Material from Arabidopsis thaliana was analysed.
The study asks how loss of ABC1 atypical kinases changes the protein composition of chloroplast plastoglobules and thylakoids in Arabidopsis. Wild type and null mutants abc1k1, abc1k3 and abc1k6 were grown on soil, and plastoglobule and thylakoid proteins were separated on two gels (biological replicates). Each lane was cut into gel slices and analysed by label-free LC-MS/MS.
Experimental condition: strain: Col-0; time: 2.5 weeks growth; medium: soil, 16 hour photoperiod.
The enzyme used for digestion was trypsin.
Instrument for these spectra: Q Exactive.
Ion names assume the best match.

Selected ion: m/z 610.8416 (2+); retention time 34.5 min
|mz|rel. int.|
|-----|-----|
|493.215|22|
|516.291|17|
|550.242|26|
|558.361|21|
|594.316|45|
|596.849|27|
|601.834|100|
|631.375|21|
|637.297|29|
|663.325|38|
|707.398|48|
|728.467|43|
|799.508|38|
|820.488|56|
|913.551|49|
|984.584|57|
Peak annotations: b5+ = 493.22, b6+ = 550.24, y5+ = 558.36, p-H2O++ = 601.83, b7+ = 663.33, y7+ = 728.47, y8+ = 799.51, y9+ = 913.55, y10+ = 984.58
Assignment: [+27.9949]-HAANAGLLNALK
Reliability: 0.85
Mods: formylation on the N-terminus
Error: +1.1 ppm
Explained intensity: 62%
Bond coverage: 6 of 11
Observed mass: 1219.669 Da
Order taken from the database: H1-A2, L8-K12